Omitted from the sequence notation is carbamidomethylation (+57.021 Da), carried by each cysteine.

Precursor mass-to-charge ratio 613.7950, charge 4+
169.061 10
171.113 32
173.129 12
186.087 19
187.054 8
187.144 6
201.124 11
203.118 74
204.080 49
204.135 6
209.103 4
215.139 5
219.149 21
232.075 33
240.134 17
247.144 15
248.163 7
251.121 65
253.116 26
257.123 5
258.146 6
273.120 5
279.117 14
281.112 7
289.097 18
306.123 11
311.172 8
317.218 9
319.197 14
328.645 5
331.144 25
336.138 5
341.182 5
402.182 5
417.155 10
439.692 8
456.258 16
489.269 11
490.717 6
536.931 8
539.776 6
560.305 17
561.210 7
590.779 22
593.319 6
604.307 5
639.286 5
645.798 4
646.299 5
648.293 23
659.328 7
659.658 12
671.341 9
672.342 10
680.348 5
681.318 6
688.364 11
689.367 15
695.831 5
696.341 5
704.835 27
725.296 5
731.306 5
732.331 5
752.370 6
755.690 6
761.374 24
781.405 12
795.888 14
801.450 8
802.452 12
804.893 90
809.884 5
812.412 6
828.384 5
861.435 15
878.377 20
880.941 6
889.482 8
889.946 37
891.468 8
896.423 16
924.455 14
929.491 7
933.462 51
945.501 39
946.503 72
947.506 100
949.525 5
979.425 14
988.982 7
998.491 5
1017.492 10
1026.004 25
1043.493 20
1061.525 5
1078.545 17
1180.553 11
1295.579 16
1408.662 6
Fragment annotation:
| m/z | ion |
|---|---|
| 248.16 | y2+ +TK |
| 319.20 | y3+ +A |
| 456.26 | y4+ +H |
| 593.32 | y5+ +H |
| 680.35 | y6+ +S |
| 896.42 | y8+ +DT |
| 1043.49 | y9+ +F |
| 1180.55 | y10+ +H |
| 590.78 | y10++ |
| 1295.58 | y11+ +D |
| 648.29 | y11++ |
| 1408.66 | y12+ +I |
| 704.84 | y12++ |
| 761.37 | y13++ +L |
| 804.89 | y14++ +S |
| 536.93 | y14+++ |
| 861.44 | y15++ +I |
| 889.95 | y16++ +G |
| 933.46 | y17++ +S |
| 1026.00 | y19++ +GQ |
| 1061.53 | y20++ +A |
| 171.11 | b2+ +AV |
| 331.14 | b3+ +C |
| 402.18 | b4+ +A |
| 639.29 | y11-H2O++ |
| 695.83 | y12-H2O++ |
| 752.37 | y13-H2O++ |
| 795.89 | y14-H2O++ |
| 880.94 | y16-H2O++ |
| 924.46 | y17-H2O++ |
| 988.98 | y18-NH3++ |
| 1017.49 | y19-NH3++ |
| 696.34 | b14-H2O++ |
| 240.13 | internal-SGI-H2O |
| 257.12 | internal-AGQ |
| 258.15 | internal-SGI |
| 273.12 | internal-GQS |
| 289.10 | internal-CAG |
| 417.16 | internal-CAGQ |
Candidate: AVCAGQSGISLIDHFDTSHHATK (probable)
Precursor mass error: -3.8 ppm | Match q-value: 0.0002 | Observed mass: 2451.151 Da

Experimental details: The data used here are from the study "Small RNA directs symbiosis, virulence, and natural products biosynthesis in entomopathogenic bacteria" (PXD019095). The sample was sourced from Photorhabdus laumondii. The protease here was trypsin. The instrument used was Q Exactive.